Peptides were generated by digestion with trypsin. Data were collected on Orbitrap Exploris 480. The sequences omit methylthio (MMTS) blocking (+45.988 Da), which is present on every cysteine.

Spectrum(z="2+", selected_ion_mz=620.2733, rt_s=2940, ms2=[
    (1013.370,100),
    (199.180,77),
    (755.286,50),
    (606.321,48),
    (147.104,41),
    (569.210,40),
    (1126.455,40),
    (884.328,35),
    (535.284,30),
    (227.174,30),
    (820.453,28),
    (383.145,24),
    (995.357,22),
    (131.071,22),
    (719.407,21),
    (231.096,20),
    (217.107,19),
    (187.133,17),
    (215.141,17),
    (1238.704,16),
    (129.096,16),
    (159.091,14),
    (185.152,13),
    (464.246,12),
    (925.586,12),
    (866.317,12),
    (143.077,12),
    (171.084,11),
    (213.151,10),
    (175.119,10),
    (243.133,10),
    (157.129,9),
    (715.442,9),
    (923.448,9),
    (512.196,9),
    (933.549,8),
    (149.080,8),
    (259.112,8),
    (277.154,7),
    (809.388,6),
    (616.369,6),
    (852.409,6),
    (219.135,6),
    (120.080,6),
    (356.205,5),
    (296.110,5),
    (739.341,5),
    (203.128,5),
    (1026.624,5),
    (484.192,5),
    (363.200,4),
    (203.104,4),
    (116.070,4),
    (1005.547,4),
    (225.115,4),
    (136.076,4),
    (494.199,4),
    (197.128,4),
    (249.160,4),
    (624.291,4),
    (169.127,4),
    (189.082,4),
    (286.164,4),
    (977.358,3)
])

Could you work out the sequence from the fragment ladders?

Precursor at m/z 620.2733 and 2+, hence neutral mass 1238.532 Da.

y-ion series, C-terminus onward, starting at 19.018 (water plus a proton):
y2 296.110: +277.092 = a gap (could be C(+45.99) + K, or N + Y, in either order)
y3 383.145: +87.035 = S
y(n) 569.210: +186.065 = a gap (could be W, or A + D, or E + G, in either order)
y(n) 755.286: +186.076 = W
y(n) 884.328: +129.042 = E
y(n) 1013.370: +129.042 = E
y(n) 1126.455: +113.085 = L/I
Last y -> MH+ (whole peptide): 113.08 = L/I

Reading, N- to C-terminus: LLEEW[186.065]S[277.092] (unresolved stretches are given as masses). Each L may be isoleucine.

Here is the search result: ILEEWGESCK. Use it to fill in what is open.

GE weighs 186.064, for the gap of 186.065.
C(mmts)K weighs 277.092, for the gap of 277.092.
The peptide's calculated mass is 1238.531 Da.

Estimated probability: 0.99
Interpreted peaks:
y8	1013.37
a2	199.18
y6	755.29
y5	569.21
y9	1126.46
y7	884.33
b2	227.17
y3	383.15
y8-H2O	995.36
internal-LE-CO	215.14
imm W	159.09
y7-H2O	866.32
internal-LE	243.13
y2	296.11